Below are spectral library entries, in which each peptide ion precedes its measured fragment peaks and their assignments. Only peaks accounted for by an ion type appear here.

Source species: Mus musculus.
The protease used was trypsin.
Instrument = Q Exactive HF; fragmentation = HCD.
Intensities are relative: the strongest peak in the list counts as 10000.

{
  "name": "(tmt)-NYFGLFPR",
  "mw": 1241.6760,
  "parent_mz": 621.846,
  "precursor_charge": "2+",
  "Mz": [120.081,136.076,158.092,175.119,230.170,255.145,272.172,316.218,318.181,344.212,368.161,402.213,419.240,479.282,507.276,589.344,626.351,654.346,711.367,736.416,796.456,824.450,899.475],
  "abundance": [10000,834,2644,5109,6862,7255,4308,696,679,3945,860,929,929,2251,4579,617,374,2909,9060,778,3021,3655,522],
  "ann": ["imm. F","imm. Y","y1-NH3","y1","cleaved tag","y2-NH3","y2","a1","int(FGL)","b1","int(YFG)","y3-NH3","y3","a2","b2","y5","a3","b3","b4","y6","a5","b5","y7"]
}
ID confidence: firm

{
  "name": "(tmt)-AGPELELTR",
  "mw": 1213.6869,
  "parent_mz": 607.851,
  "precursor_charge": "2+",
  "Mz": [155.081,157.108,158.092,175.119,187.144,197.129,199.108,215.139,227.103,230.170,243.134,259.140,273.212,276.166,284.124,301.207,330.234,340.186,358.228,372.224,389.250,397.208,469.229,518.293,556.329,584.324,631.377,669.414,697.409,798.456,826.451,857.471,911.538,914.493,939.536],
  "abundance": [677,359,2361,6382,443,408,421,749,1418,10000,1162,1964,2415,1185,1926,2568,403,626,2045,605,2859,546,753,457,1323,6294,1960,1186,3286,1343,4932,586,517,1385,432],
  "ann": ["int(GP)","y1-H2O","y1-NH3","y1","int(LT-CO)","int(LT-H2O)","int(PE-CO)","int(LT)","int(PE)","cleaved tag","int(EL)","y2-NH3","a1","y2","int(GPE)","b1","a2","int(PEL)","b2","y3-NH3","y3","int(GPEL)","int(PELE)","y4","a4","b4","y5","a5","b5","a6","b6","y7","a7","y8","b7"]
}
ID confidence: firm

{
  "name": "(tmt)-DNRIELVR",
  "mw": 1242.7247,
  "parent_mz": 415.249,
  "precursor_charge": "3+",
  "Mz": [158.092,175.119,185.165,213.160,215.139,230.170,243.134,257.161,271.151,274.187,308.174,345.197,356.218,370.245,387.271,429.238,431.245,441.229,450.274,459.240,498.304,513.278,516.314,598.315,629.398,711.399,768.472],
  "abundance": [2920,10000,992,561,1191,4197,1476,1780,557,1830,630,6606,282,530,3401,1813,560,210,1622,1724,1125,2039,4028,2059,2947,623,277],
  "ann": ["y1-NH3","y1","int(LV-CO)","int(LV)","int(IE-CO)","cleaved tag","int(IE)","y2-NH3","int(NR)","y2","b3++","b1","int(IEL)","y3-NH3","y3","b5++","a2","b2-H2O","y7++","b2","y4-H2O","int(NRIE)","y4","b3-NH3","y5","b4-NH3","y6-NH3"]
}
ID confidence: firm